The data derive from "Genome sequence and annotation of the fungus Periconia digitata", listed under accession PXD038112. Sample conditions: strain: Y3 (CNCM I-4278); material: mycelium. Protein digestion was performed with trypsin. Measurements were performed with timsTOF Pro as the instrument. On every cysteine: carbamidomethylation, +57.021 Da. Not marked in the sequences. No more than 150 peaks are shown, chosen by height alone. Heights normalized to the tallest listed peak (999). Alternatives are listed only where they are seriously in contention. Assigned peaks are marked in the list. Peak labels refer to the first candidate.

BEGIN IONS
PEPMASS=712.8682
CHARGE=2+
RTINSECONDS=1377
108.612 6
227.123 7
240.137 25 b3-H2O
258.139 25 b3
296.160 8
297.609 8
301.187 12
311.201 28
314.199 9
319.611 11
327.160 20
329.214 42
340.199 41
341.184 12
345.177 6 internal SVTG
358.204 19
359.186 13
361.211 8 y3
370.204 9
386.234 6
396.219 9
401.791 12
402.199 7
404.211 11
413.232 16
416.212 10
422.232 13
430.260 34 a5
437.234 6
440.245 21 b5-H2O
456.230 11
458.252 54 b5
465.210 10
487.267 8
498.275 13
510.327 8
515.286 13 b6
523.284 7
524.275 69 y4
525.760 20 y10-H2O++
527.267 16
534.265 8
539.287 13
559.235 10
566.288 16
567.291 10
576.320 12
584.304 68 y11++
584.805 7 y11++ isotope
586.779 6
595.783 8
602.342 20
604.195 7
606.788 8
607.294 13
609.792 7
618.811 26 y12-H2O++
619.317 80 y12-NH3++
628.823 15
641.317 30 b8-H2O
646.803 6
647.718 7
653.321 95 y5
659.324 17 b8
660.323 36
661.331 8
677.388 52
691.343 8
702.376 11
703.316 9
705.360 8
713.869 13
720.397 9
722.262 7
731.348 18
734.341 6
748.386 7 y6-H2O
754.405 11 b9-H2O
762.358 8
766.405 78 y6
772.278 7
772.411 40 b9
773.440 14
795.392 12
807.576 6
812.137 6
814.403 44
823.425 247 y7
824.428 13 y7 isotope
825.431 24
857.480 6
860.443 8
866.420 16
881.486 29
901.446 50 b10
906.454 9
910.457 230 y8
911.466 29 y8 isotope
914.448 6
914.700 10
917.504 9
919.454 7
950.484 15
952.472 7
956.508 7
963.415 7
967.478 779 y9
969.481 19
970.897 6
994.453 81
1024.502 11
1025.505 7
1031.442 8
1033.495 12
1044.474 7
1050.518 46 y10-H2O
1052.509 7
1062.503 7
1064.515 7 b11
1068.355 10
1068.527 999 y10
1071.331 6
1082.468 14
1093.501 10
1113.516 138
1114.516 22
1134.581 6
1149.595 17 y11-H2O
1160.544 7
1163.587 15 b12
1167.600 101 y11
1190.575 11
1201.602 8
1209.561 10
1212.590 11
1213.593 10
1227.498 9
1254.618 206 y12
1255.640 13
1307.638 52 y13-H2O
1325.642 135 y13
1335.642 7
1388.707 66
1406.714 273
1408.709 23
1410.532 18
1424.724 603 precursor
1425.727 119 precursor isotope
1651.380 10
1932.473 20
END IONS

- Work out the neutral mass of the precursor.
  First m/z − 1.00728, then × 2: 1423.722 Da.

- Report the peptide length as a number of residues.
  Its length is 14 residues.

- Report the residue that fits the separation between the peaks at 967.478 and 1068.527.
  Between the peaks lies a gap of 101.049, matching threonine (T), for which the residue mass is 101.048.

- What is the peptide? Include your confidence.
  VASVTGSGLEYVSR - 99%

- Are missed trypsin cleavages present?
  None.

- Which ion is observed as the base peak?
  m/z 1068.527 is identified as y10, representing the last 10 residues (TGSGLEYVSR), charge 1+.

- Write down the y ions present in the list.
  y3, y4, y5, y6, y7, y8, y9, y10, y11, y12 and y13.